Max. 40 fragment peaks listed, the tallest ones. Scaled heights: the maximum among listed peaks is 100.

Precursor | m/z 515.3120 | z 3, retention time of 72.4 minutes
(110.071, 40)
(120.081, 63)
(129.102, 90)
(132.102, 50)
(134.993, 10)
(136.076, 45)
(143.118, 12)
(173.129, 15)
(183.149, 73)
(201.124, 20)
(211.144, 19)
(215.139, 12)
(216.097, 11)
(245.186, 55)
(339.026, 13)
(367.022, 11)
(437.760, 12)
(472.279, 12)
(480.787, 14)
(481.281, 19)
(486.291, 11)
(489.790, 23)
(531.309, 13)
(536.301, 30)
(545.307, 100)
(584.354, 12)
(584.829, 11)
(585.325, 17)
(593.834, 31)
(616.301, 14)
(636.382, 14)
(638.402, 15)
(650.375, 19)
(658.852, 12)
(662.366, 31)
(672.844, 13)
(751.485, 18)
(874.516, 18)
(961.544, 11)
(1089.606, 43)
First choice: KSREIFLSQPILL - 99%
Modifications: none
Elemental formula: C72H122N18O19
Matched intensity: 59%
Neutral mass: 1542.914 Da
Order not fixed by the main ion series: K1-L7
Labelled peaks:
ion	m/z
Imm-F	120.08
y1	132.10
internal LS-CO	173.13
internal PI-CO	183.15
internal LS	201.12
internal PI	211.14
internal SQ	216.10
y2	245.19
b7++	437.76
b8++	481.28
b9-H2O++	536.30
b9++	545.31
b10-H2O++	584.83
b10-NH3++	585.33
b10++	593.83
b11++	650.38
b7	874.52
b8	961.54
b9	1089.61

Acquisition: Species listed for the study: Escherichia coli and Homo sapiens. Conditions of this sample: strain: A549; material: cells. Undigested sample; no protease applied. Fragmentation: HCD; instrument: Orbitrap Exploris 480.